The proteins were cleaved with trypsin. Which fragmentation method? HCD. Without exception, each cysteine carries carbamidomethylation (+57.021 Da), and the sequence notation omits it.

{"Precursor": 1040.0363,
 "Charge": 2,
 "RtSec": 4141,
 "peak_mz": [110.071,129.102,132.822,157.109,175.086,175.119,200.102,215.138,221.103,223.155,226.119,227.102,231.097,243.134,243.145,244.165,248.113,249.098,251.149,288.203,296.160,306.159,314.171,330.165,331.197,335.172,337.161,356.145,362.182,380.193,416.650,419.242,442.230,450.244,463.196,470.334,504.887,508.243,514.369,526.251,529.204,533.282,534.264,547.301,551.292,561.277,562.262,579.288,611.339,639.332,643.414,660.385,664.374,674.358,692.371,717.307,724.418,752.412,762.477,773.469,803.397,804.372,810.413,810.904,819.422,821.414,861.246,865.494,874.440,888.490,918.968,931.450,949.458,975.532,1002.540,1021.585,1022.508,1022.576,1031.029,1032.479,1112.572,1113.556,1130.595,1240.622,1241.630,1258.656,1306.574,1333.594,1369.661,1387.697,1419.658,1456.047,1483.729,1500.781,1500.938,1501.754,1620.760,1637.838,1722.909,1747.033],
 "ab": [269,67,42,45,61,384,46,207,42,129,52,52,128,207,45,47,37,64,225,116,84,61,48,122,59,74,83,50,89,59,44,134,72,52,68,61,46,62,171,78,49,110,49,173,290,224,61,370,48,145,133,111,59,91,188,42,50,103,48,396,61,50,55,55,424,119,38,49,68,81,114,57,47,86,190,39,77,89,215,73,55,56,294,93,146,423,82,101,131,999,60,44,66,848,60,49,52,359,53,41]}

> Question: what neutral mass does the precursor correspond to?
Mass (neutral) 2078.058 Da, computed as (m/z − 1.00728) × 2.

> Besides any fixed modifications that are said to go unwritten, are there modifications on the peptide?
None.

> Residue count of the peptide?
Peptide length = 17 residues.

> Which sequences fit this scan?
EIAQHLEQQNDLLQMIR (0.99)

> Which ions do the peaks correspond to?
175.12: y1 +R
288.20: y2 +I
419.24: y3 +M
547.30: y4 +Q
660.39: y5 +L
773.47: y6 +L
888.49: y7 +D
1002.54: y8 +N
1130.60: y9 +Q
1258.66: y10 +Q
1387.70: y11 +E
1500.78: y12 +L
1637.84: y13 +H
819.42: y13 2+
918.97: y15 2+ +AQ
243.13: b2 +EI
314.17: b3 +A
442.23: b4 +Q
579.29: b5 +H
692.37: b6 +L
821.41: b7 +E
157.11: y1-H2O
1241.63: y10-NH3
810.41: y13-H2O 2+
810.90: y13-NH3 2+
874.44: y14-H2O 2+
296.16: b3-H2O
561.28: b5-H2O
562.26: b5-NH3
674.36: b6-H2O
803.40: b7-H2O
215.14: a2
551.29: a5
664.37: a6
1031.03: precursor-H2O 2+
200.10: internal AQ
223.16: internal HL-CO
251.15: internal HL
337.16: internal AQH
362.18: internal HLE-H2O
380.19: internal HLE
450.24: internal IAQH
110.07: imm H